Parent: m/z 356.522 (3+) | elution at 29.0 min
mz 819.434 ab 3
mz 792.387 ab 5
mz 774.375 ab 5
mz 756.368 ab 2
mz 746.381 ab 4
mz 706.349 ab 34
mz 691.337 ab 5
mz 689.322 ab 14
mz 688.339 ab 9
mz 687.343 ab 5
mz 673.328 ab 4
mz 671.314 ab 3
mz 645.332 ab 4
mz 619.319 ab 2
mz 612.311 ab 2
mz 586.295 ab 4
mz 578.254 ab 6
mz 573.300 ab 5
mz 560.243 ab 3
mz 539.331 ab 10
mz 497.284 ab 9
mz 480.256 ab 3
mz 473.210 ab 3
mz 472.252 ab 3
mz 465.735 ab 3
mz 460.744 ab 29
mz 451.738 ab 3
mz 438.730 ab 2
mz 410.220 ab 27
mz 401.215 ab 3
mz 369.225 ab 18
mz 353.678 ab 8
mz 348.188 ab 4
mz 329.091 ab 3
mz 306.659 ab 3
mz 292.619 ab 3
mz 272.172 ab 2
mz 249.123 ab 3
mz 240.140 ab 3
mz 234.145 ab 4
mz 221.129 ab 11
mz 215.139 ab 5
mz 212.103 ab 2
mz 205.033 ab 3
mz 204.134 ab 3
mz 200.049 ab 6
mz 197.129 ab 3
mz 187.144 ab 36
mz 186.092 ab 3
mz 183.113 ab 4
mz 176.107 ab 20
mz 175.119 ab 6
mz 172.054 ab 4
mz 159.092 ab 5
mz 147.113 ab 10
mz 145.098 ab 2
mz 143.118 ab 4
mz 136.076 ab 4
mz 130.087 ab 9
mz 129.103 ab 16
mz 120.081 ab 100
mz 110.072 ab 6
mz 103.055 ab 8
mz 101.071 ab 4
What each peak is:
m/z 147.113: y1 +K
m/z 234.145: y2 +S
m/z 348.188: y3 +N
m/z 619.319: y5 +RD
m/z 706.349: y6 +S
m/z 353.678: y6^2+
m/z 819.434: y7 +I
m/z 410.220: y7^2+
m/z 460.744: y8^2+ +T
m/z 249.123: b2 +FT
m/z 129.103: y1-18
m/z 130.087: y1-17
m/z 688.339: y6-18
m/z 689.322: y6-17
m/z 401.215: y7-18^2+
m/z 451.738: y8-18^2+
m/z 221.129: a2
m/z 187.144: int(TI-28)
m/z 197.129: int(TI-18)
m/z 215.139: int(TI)
m/z 472.252: int(ISRD)
m/z 473.210: int(SRDN)
m/z 120.081: imm F
Sequences that fit:
  FTISRDNSK 0.90
  FTISRNDSK 0.05
Another sequence also explains some of the peaks.
PTMs: none; Chemical formula: C45H74N14O16; Monoisotopic mass: 1066.5407 Da; Intensity explained: 63%; Cleavages seen: 7 of 8; Neutral mass: 1066.544 Da; Residues whose order the peaks leave open: R5-D6

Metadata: This sample is of Homo sapiens origin. Recorded for this sample: material: saliva; clinical group: healthy. The proteins were cleaved with trypsin. Ions fragmented via HCD.